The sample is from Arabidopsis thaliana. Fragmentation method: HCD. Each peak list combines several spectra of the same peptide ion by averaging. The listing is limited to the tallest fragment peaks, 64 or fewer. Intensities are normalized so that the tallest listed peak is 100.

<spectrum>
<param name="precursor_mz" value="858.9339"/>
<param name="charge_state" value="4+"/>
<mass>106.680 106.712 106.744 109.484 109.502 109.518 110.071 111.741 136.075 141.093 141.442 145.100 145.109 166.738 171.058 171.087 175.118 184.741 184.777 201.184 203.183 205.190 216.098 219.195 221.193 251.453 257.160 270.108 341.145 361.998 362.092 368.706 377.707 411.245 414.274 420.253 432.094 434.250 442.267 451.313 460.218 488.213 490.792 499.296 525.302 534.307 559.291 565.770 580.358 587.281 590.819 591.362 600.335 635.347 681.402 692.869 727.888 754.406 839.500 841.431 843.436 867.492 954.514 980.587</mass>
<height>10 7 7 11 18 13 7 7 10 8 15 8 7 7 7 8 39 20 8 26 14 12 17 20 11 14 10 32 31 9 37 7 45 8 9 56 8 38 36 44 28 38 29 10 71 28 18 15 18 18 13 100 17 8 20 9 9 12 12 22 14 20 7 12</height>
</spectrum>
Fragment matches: y1 +K[+304.2054] at 451.313; y2 +E at 580.358; y3 +T at 681.402; y4 +C[+57.0215] at 841.431; y5 +I at 954.514; b1 +[+304.2054]-H at 442.267; b3 +TG at 600.335; b5 +PG at 754.406; b5²⁺ at 377.707; b6 +I at 867.492; b6²⁺ at 434.250; b7²⁺ +L at 490.792; b8²⁺ +S at 534.307; b10²⁺ +MA at 635.347; b12²⁺ +NA at 727.888; b2-H2O at 525.302; b5-H2O²⁺ at 368.706; b9-H2O²⁺ at 590.819; a1 at 414.274; a6 at 839.500; immonium H at 110.071
Leading candidate: [+304.2054]-HTGPGILSMANAGANTN[+0.9840]GSQFFIC[+57.0215]TEK[+304.2054]
Assignment confidence: 0.65
Runners-up: [+304.2054]-HTGPGILSMANAGAN[+0.9840]TNGSQFFIC[+57.0215]TEK[+304.2054], probability 0.15; [+304.2054]-HTGPGILSMANAGANTNGSQ[+0.9840]FFIC[+57.0215]TEK[+304.2054], probability 0.10; [+304.2054]-HTGPGILSMAN[+0.9840]AGANTNGSQFFIC[+57.0215]TEK[+304.2054], probability 0.10
Protein match: Peptidyl-prolyl cis-trans isomerase CYP19-1 (CYP19-1, Q38900) | Protein positions: 100-126